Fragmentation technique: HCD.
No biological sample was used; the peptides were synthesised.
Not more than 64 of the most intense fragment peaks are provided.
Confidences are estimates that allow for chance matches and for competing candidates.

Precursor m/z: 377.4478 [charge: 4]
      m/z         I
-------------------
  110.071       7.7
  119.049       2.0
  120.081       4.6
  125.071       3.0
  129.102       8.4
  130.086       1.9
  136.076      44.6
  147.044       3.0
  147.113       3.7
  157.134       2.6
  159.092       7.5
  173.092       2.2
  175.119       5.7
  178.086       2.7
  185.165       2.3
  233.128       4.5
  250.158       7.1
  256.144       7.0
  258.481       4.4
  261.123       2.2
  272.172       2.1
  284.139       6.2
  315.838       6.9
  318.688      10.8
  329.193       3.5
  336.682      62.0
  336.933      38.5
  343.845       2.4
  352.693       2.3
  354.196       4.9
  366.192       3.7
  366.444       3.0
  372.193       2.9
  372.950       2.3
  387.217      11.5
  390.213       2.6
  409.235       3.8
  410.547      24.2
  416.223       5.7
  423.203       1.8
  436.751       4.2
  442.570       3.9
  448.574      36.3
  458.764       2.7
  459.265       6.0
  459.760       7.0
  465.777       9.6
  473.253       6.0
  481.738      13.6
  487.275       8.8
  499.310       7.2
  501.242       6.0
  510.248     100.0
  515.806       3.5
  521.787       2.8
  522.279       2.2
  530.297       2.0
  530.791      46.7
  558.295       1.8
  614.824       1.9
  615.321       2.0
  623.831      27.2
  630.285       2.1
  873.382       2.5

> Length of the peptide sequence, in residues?
Length: 12 residues.

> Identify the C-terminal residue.
Arginine (R).

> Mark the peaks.
175.119 -> y1+ | 499.310 -> y4+ | 250.158 -> y4++ | 318.688 -> y5++ | 387.217 -> y6++ | 258.481 -> y6+++ | 436.751 -> y7++ | 487.275 -> y8++ | 530.791 -> y9++ | 354.196 -> y9+++ | 623.831 -> y10++ | 416.223 -> y10+++ | 448.574 -> y11+++ | 336.682 -> y11++++ | 261.123 -> b2+ | 521.787 -> y9-H2O++ | 522.279 -> y9-NH3++ | 614.824 -> y10-H2O++ | 615.321 -> y10-NH3++ | 233.128 -> a2+ | 256.144 -> int. PW-CO | 284.139 -> int. PW | 110.071 -> immonium H | 136.076 -> immonium Y | 159.092 -> immonium W | 336.933 -> y11++++ 13C

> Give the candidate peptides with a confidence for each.
YPWSTVHHPARR (high, 99%)